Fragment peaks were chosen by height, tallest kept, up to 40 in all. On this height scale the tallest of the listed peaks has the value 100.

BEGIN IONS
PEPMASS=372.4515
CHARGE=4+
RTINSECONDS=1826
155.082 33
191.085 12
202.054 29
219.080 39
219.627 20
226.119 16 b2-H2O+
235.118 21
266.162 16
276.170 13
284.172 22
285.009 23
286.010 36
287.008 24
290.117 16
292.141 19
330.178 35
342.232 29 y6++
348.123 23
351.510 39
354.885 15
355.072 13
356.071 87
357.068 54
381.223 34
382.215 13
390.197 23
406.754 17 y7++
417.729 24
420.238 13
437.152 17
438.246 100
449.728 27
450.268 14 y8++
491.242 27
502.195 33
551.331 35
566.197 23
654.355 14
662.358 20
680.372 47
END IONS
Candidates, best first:
1. KDEQSSELRPAVK, high
Calculated mass: 1485.7787 Da
Mass error: -1.2 ppm
Bond coverage: 3 of 12
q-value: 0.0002
Taxon: Mus musculus
Measured neutral mass: 1485.777 Da
Order taken from the database: K1-S5, L8-K13
Likely also present: AM[Oxidation]AM[Oxidation]ELGPHK, charge 3, m/z 372.84; its peaks: 219.08 is b2+ | 284.17 is y2+ | 290.12 is b3+ | 381.22 is y3+ | 437.15 is b4+ | 438.25 is y4+ | 551.33 is y5+ | 566.20 is b5+ | 680.37 is y6+

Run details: The sample originates from Mus musculus. The peptides result from digestion with trypsin. Data were collected with HCD fragmentation on Orbitrap Exploris 480.